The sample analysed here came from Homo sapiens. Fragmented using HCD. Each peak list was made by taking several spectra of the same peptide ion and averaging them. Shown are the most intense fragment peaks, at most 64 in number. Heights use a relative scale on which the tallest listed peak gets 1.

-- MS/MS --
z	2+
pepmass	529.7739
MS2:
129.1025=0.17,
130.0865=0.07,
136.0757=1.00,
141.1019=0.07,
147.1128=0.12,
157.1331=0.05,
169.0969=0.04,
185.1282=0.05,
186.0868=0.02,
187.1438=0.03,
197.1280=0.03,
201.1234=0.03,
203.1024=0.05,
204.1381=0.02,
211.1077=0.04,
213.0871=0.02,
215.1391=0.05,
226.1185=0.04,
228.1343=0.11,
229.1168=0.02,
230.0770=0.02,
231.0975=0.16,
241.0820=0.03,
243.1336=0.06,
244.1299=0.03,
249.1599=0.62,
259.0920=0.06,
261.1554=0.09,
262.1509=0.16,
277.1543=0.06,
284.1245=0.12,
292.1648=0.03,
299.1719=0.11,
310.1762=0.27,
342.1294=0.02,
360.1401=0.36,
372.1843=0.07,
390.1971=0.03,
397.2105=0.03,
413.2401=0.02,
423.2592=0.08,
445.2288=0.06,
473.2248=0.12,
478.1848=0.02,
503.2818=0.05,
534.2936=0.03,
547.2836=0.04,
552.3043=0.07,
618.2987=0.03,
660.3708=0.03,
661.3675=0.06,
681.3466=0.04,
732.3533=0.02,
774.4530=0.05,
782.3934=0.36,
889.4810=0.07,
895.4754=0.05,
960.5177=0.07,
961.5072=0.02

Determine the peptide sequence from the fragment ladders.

The precursor sits at m/z 529.7739 with charge 2+, so the neutral mass is 1057.533 Da.

y ladder (C-terminus first), start = water + proton (19.018):
y1 147.1128: +128.0950 = K
y2 310.1762: +163.0634 = Y
y3 423.2592: +113.0830 = L/I
y4 552.3043: +129.0451 = E
y5 681.3466: +129.0423 = E
y6 782.3934: +101.0468 = T
y7 895.4754: +113.0820 = L/I
What remains between the final y ion and the whole peptide (MH+)? 163.07 = Y

For the matched peptide, YITEEIYK, the calculated mass is 1057.533 Da. The ladders do not distinguish L from I.

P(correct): 0.99
Assigned peaks: 129.1025 (y1-H2O), 130.0865 (y1-NH3), 136.0757 (imm(Y)), 147.1128 (y1), 187.1438 (int(IT-CO)), 197.1280 (int(IT-H2O)), 203.1024 (int(TE-CO)), 213.0871 (int(TE-H2O)), 215.1391 (int(IT)), 231.0975 (int(TE)), 241.0820 (int(EE-H2O)), 243.1336 (int(EI)), 249.1599 (a2), 259.0920 (int(EE)), 277.1543 (b2), 292.1648 (y2-H2O), 310.1762 (y2), 342.1294 (int(TEE-H2O)), 360.1401 (int(TEE)), 423.2592 (y3), 473.2248 (int(ITEE)), 534.2936 (y4-H2O), 552.3043 (y4), 681.3466 (y5), 782.3934 (y6), 895.4754 (y7)